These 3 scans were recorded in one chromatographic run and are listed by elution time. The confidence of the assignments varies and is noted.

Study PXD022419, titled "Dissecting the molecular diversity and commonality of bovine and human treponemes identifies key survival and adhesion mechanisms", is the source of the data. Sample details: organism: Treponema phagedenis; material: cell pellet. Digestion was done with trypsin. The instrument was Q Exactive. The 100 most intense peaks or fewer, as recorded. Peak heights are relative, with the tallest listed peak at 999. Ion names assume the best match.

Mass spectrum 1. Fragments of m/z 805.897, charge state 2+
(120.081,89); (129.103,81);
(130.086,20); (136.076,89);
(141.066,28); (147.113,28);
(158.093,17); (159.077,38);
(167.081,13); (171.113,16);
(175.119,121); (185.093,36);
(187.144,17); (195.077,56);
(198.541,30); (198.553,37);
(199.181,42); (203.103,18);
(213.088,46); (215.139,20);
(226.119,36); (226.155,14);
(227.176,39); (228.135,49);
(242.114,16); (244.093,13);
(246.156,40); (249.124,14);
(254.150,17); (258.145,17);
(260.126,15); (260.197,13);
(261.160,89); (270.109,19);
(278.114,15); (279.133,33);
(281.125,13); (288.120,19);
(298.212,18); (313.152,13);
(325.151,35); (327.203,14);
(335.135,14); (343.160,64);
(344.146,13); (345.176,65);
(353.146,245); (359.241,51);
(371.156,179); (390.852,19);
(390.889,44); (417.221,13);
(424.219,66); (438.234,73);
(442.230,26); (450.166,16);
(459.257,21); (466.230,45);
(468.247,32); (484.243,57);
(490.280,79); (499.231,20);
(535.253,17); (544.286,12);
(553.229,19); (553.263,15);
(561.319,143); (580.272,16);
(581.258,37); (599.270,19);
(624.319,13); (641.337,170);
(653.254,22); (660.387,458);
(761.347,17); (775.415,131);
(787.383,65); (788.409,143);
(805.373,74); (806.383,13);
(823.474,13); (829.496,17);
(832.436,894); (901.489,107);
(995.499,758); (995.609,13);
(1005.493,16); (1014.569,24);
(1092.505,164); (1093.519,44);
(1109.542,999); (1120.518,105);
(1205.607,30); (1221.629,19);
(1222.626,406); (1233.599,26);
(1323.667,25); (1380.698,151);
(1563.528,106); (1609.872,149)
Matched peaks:
y1 +R 175.119
y2 +A 246.156
y3 +L 359.241
y4 +M 490.280
y5 +A 561.319
y6 +V 660.387
y7 +D 775.415
y8 +G 832.436
y9 +Y 995.499
y10 +N 1109.542
y11 +L 1222.626
y12 +T 1323.667
y13 +G 1380.698
b3 +ETG 288.120
y1-NH3 158.093
y11-NH3 1205.607
b2-H2O 213.088
b3-H2O 270.109
b4-H2O 371.156
b5-H2O 484.243
b6-NH3 599.270
b7-H2O 761.347
a2 203.103
a3 260.126
internal-TG-H2O 141.066
internal-TG 159.077
internal-VA 171.113
internal-TL-CO 187.144
internal-TL 215.139
internal-LN 228.135
internal-NY 278.114
internal-NYG 335.135
internal-GDVA 343.160
internal-NYGD 450.166
immonium Y 136.076
Putative IDs: {"ETGTLNYGDVAMLAR": "confident, 99%"}
Order taken from the database: E1-T2

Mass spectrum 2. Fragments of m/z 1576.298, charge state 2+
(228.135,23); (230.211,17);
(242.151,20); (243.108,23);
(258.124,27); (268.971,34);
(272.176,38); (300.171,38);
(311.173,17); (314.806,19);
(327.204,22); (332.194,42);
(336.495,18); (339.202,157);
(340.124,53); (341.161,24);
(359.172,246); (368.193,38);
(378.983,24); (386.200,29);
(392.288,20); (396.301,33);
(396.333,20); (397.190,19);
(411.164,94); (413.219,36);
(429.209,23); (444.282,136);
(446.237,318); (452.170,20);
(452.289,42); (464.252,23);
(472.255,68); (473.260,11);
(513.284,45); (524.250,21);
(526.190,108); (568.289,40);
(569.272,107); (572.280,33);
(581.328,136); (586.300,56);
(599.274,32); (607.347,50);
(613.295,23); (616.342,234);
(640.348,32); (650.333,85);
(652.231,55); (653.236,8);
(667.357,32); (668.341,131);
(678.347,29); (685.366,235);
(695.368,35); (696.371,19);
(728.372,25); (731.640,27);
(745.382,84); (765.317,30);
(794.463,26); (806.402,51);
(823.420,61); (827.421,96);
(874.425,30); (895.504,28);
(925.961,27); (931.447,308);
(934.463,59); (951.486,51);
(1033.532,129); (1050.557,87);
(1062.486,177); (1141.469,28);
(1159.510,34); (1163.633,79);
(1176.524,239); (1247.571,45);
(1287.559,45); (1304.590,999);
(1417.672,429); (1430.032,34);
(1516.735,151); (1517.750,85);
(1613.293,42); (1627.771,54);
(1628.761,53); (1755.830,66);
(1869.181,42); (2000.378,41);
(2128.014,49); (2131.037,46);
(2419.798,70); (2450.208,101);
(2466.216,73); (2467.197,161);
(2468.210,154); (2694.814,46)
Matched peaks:
y3 +QGK 332.194
y4 +N 446.237
y6 +GI 616.342
y7 +E 745.382
y8 +E 874.425
y9 +G 931.447
y10 +M 1062.486
y11 +N 1176.524
y12 +A 1247.571
y13 +G 1304.590
y14 +I 1417.672
y15 +V 1516.735
y23 2467.197
b3 +TAW 359.172
b4 +L 472.255
b5 +N 586.300
b6 +V 685.366
b8 +PL 895.504
y4-NH3 429.209
y11-NH3 1159.510
y13-NH3 1287.559
y16-NH3 1627.771
y17-NH3 1755.830
y23-NH3 2450.208
b3-H2O 341.161
b5-H2O 568.289
b5-NH3 569.272
b6-H2O 667.357
b6-NH3 668.341
internal-LN 228.135
internal-LQ 242.151
internal-NQ 243.108
internal-AW 258.124
internal-WL-CO 272.176
internal-WL 300.171
internal-NVP 311.173
internal-LNV 327.204
internal-PLQ 339.202
internal-PLQL 452.289
internal-WLNV 513.284
internal-PLQLE 581.328
internal-PLQLEN 695.368
b4 isotope 473.260
internal-PLQLEN isotope 696.371
y15 isotope 1517.750
y16-NH3 isotope 1628.761
y23 isotope 2468.210
Putative IDs: {"TAWLNVPLQLENQQVIGANMGEEGINQGK": "confident, 99%"}
Order taken from the database: T1-W3, P7-L8, Q9-Q14, G24-I25, Q27-K29

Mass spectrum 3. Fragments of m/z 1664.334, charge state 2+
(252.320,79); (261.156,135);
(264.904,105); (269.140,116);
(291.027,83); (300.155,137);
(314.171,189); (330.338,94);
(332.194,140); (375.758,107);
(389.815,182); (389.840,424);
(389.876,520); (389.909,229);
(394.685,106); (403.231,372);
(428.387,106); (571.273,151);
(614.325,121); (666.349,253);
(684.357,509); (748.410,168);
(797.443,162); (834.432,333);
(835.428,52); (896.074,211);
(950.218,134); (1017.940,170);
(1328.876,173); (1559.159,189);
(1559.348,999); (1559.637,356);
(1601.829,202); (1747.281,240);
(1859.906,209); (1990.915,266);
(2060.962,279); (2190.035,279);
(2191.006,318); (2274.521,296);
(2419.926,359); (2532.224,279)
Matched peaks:
y3 +GGK 261.156
y4 +A 332.194
y5 +A 403.231
y10 834.432
b3 +EAL 314.171
b7 684.357
b8 +I 797.443
b7-H2O 666.349
internal-LAD 300.155
y10 isotope 835.428
Putative IDs: {"EALLADAIGTAIGAAMGTSTVTSYVESTSGVAAGGK": "possible, 60%"}